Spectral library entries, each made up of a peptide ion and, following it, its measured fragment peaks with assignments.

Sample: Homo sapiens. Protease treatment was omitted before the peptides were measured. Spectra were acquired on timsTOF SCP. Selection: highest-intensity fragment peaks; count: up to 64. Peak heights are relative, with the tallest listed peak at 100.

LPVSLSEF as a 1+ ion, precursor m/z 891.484
(262.203 | 38)
(266.145 | 15)
(284.163 | 21) [internal PVS]
(343.180 | 16)
(351.243 | 10)
(355.226 | 12)
(369.256 | 11) [a(4)]
(379.235 | 67) [b(4)-H2O]
(397.246 | 74) [b(4)]
(399.197 | 12)
(414.190 | 11)
(417.202 | 16) [internal SLSE]
(428.216 | 12)
(432.208 | 11)
(437.316 | 13)
(482.339 | 21) [a(5)]
(484.273 | 19) [internal PVSLS]
(492.322 | 45) [b(5)-H2O]
(510.328 | 62) [b(5)]
(529.200 | 10)
(545.224 | 14)
(564.264 | 11) [y(5)-H2O]
(565.274 | 27)
(570.156 | 14)
(570.366 | 16)
(573.339 | 13)
(577.329 | 10)
(579.348 | 25) [b(6)-H2O]
(582.282 | 30) [y(5)]
(595.187 | 12)
(597.364 | 82) [b(6)]
(613.323 | 23) [internal PVSLSE]
(614.262 | 13)
(618.388 | 10)
(629.208 | 12)
(666.352 | 15)
(668.276 | 10)
(677.231 | 9)
(698.415 | 16) [a(7)]
(708.393 | 85) [b(7)-H2O]
(726.406 | 100) [b(7)]
(729.288 | 9)
(732.429 | 10)
(746.336 | 11)
(748.271 | 18)
(750.398 | 21)
(757.327 | 9)
(760.394 | 18) [y(7)-H2O]
(769.405 | 13)
(774.333 | 14)
(778.399 | 78) [y(7)]
(785.356 | 12)
(794.339 | 14)
(810.539 | 16)
(831.362 | 19)
(845.466 | 23)
(848.399 | 14)
(856.458 | 57)
(872.463 | 35)
(873.468 | 92) [prec-H2O]
(874.272 | 19)
(875.422 | 36)
(893.211 | 9)
(893.431 | 96)
Est. probability: 0.99

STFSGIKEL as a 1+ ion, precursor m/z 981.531
(231.100 | 9)
(242.185 | 6) [internal IK]
(270.161 | 6)
(276.155 | 6)
(280.109 | 6)
(284.123 | 9)
(303.203 | 6)
(341.219 | 5)
(367.233 | 13)
(371.205 | 6)
(386.235 | 8)
(389.243 | 59) [y(3)]
(390.169 | 6)
(390.252 | 7) [y(3) isotope]
(401.169 | 6)
(405.179 | 9) [b(4)-H2O]
(423.192 | 14) [b(4)]
(428.251 | 8) [internal GIKE]
(444.188 | 25)
(450.272 | 6)
(458.238 | 7)
(462.201 | 53) [b(5)-H2O]
(469.231 | 9)
(480.211 | 36) [b(5)]
(484.243 | 7)
(486.294 | 13)
(492.253 | 11)
(496.277 | 10)
(497.225 | 7)
(499.297 | 9)
(547.287 | 18)
(548.272 | 8)
(557.279 | 41)
(559.343 | 22) [y(5)]
(565.296 | 25) [a(6)]
(575.283 | 44) [b(6)-H2O]
(579.315 | 5)
(581.341 | 6)
(593.298 | 57) [b(6)]
(614.302 | 11)
(617.313 | 10)
(620.347 | 6)
(645.342 | 9)
(646.379 | 27) [y(6)]
(647.317 | 9)
(662.347 | 9)
(684.371 | 11)
(721.385 | 19) [b(7)]
(734.320 | 9)
(743.464 | 7)
(764.323 | 6)
(768.463 | 9)
(794.455 | 31)
(822.448 | 14) [a(8)]
(832.415 | 11) [b(8)-H2O]
(847.420 | 7)
(850.439 | 100) [b(8)]
(867.461 | 8)
(882.461 | 6)
(895.438 | 7)
(927.513 | 6)
(963.517 | 25) [prec-H2O]
(983.555 | 24)
(1012.733 | 6)
Est. probability: 0.99

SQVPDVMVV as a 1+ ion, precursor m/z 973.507
(231.117 | 3) [internal VM]
(312.156 | 18) [internal VPD]
(316.173 | 5)
(357.210 | 3)
(371.181 | 4)
(400.224 | 4)
(414.233 | 4)
(415.203 | 11)
(421.197 | 3)
(443.201 | 18) [internal PDVM]
(445.195 | 8)
(447.258 | 3) [y(4)]
(451.260 | 4)
(453.228 | 3)
(462.213 | 3)
(466.265 | 3)
(467.220 | 3)
(474.204 | 4)
(486.129 | 3)
(490.263 | 4)
(496.258 | 4)
(509.230 | 3) [b(5)-H2O]
(511.239 | 9)
(514.268 | 6)
(523.264 | 3)
(527.275 | 8)
(542.265 | 55) [internal PDVMV]
(545.276 | 4)
(580.295 | 5)
(598.307 | 5)
(599.319 | 8)
(602.256 | 3)
(608.299 | 6) [b(6)-H2O]
(613.326 | 4)
(616.266 | 4)
(626.319 | 37) [b(6)]
(629.299 | 7)
(637.297 | 3)
(640.277 | 3)
(641.293 | 11)
(647.237 | 3)
(655.347 | 3)
(658.283 | 10)
(659.343 | 100) [y(6)]
(665.367 | 3)
(672.323 | 5)
(687.351 | 3)
(726.294 | 3)
(739.344 | 13) [b(7)-H2O]
(754.349 | 5)
(757.356 | 43) [b(7)]
(773.360 | 6)
(782.368 | 3)
(826.443 | 3)
(835.309 | 5)
(838.404 | 4) [b(8)-H2O]
(843.400 | 10)
(852.369 | 4)
(855.361 | 4)
(856.425 | 30) [b(8)]
(918.452 | 3)
(930.435 | 3)
(954.511 | 8)
(957.487 | 17)
Est. probability: 0.99

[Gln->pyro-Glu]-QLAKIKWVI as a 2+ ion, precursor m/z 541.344
(424.258 | 1) [b(4)]
(462.301 | 1)
(537.340 | 3) [b(5)]
(545.343 | 1) [y(4)]
(655.428 | 2)
(658.434 | 2) [y(5)]
(665.438 | 2) [b(6)]
(833.510 | 1) [b(7)-H2O]
(851.518 | 4) [b(7)]
(922.597 | 7) [a(8)]
(950.585 | 12) [b(8)]
(969.584 | 1)
(1035.676 | 2)
(1064.653 | 1)
(1081.681 | 100) [prec]
Est. probability: 0.95

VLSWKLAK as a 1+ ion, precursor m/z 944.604
(246.127 | 7)
(270.180 | 5)
(282.186 | 5)
(296.217 | 3)
(300.193 | 16) [b(3)]
(315.184 | 11) [internal WK]
(327.246 | 3)
(331.244 | 5)
(341.225 | 3)
(355.180 | 2)
(370.196 | 4)
(384.294 | 2)
(396.202 | 4)
(397.278 | 3)
(402.215 | 10) [internal SWK]
(411.241 | 2)
(426.310 | 3)
(428.272 | 6) [internal WKL]
(440.266 | 7)
(443.296 | 3)
(452.259 | 3)
(454.350 | 2)
(456.264 | 3)
(458.281 | 11) [a(4)]
(459.330 | 23) [y(4)]
(468.263 | 22) [b(4)-H2O]
(473.253 | 3)
(484.321 | 3)
(486.271 | 5) [b(4)]
(497.381 | 2)
(500.309 | 5)
(503.302 | 2)
(513.120 | 2)
(515.300 | 16) [internal LSWK]
(525.282 | 3)
(527.301 | 2)
(537.379 | 4)
(546.299 | 3)
(558.344 | 3)
(586.333 | 11)
(596.351 | 10) [b(5)-H2O]
(598.379 | 5)
(601.388 | 2)
(610.378 | 2)
(611.379 | 5)
(614.375 | 15) [b(5)]
(628.401 | 5)
(629.377 | 2)
(645.411 | 15) [y(5)]
(651.373 | 3)
(685.378 | 4)
(699.447 | 22) [a(6)]
(709.441 | 12) [b(6)-H2O]
(714.421 | 3) [y(6)-H2O]
(727.450 | 100) [b(6)]
(732.436 | 18) [y(6)]
(770.496 | 9) [a(7)]
(781.474 | 4) [b(7)-NH3]
(798.489 | 35) [b(7)]
(798.869 | 2)
(855.520 | 2)
(916.501 | 3)
(925.581 | 2)
(927.569 | 4) [prec-NH3]
Est. probability: 0.99

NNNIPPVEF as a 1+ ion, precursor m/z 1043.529
(230.108 | 1)
(294.183 | 2) [internal PPV]
(343.139 | 5) [b(3)]
(411.210 | 2)
(423.227 | 3) [internal PPVE]
(428.227 | 2) [a(4)]
(440.194 | 2)
(455.258 | 1)
(456.224 | 6) [b(4)]
(474.309 | 1)
(536.245 | 2) [b(5)-NH3]
(553.280 | 2) [b(5)]
(569.128 | 2)
(571.296 | 3)
(588.304 | 100) [y(5)]
(701.370 | 4) [y(6)]
(749.388 | 2) [b(7)]
(843.415 | 2)
(878.438 | 1) [b(8)]
(1045.417 | 1)
Est. probability: 0.99